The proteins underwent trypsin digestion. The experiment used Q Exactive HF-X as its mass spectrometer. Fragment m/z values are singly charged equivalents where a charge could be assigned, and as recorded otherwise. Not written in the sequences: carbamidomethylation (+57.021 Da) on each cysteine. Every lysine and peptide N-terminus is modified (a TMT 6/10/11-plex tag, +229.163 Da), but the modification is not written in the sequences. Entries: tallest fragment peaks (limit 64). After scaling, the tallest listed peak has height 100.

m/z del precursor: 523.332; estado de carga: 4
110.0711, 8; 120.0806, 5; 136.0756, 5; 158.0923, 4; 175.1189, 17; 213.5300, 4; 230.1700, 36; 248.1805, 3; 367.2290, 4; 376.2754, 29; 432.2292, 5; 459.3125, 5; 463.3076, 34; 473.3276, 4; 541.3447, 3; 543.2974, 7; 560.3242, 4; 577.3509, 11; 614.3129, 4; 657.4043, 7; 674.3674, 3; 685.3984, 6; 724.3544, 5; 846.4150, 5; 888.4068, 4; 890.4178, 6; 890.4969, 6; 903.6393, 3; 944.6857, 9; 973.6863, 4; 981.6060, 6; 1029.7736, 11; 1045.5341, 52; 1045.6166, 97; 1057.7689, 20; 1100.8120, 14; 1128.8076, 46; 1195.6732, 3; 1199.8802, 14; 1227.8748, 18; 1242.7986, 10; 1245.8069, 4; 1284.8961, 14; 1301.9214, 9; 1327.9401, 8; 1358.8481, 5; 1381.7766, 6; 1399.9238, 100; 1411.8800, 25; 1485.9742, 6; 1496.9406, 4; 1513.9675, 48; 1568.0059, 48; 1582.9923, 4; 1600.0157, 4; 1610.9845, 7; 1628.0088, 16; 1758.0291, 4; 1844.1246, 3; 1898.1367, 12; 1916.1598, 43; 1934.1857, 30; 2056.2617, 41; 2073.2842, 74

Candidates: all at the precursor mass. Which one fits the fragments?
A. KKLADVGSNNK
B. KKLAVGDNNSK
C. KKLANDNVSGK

Answer B: KKLAVGDNNSK. b and y ions matched: 5 for A, 12 for B and 5 for C.

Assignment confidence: firm, 99%
What each peak is: 230.1700 [tag ion] | 376.2754 [y1] | 432.2292 [y6^2+] | 463.3076 [y2] | 560.3242 [y3-17] | 577.3509 [y3] | 674.3674 [y4-17] | 846.4150 [y6-17] | 944.6857 [b2] | 1029.7736 [a3] | 1057.7689 [b3] | 1100.8120 [a4] | 1128.8076 [b4] | 1199.8802 [a5] | 1227.8748 [b5] | 1284.8961 [b6] | 1399.9238 [b7] | 1485.9742 [a8] | 1496.9406 [b8-17] | 1513.9675 [b8] | 1600.0157 [a9] | 1610.9845 [b9-17] | 1628.0088 [b9]